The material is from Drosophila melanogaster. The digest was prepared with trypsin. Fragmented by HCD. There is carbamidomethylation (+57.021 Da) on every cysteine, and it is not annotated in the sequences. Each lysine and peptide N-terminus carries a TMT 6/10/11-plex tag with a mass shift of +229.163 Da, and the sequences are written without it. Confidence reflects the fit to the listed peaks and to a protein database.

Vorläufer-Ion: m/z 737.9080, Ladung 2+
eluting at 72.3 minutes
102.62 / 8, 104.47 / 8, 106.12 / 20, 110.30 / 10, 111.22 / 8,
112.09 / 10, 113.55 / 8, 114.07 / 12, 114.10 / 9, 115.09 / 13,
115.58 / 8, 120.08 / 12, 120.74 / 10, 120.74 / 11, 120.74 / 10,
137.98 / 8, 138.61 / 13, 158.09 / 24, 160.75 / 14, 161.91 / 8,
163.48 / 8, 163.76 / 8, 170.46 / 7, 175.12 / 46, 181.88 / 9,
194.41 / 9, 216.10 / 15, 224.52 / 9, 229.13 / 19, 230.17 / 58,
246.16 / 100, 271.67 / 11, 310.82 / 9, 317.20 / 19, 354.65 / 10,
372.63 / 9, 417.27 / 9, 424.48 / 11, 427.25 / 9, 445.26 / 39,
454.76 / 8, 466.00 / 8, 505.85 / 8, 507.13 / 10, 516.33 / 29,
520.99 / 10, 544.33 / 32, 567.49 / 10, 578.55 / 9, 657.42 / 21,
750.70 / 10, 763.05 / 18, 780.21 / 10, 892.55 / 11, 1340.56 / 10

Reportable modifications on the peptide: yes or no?
Nope.

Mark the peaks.
175.12 (y1) | 246.16 (y2) | 317.20 (b1) | 445.26 (b2) | 544.33 (b3) | 657.42 (b4) | 158.09 (y1-NH3) | 229.13 (y2-NH3) | 427.25 (b2-H2O) | 417.27 (a2) | 516.33 (a3) | 216.10 (int(SQ)) | 112.09 (imm R-NH3) | 230.17 (tag ion)

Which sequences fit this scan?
{"SQVISQLEDAR": "99%"}

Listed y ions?
y1 and y2.

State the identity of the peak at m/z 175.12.
At m/z 175.12: y1, corresponding to the last residue (R), charge 1+.

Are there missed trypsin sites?
Count: 0.

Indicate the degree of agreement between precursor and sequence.
Referenced to the computed m/z of 737.9068, the error is +1.7 ppm.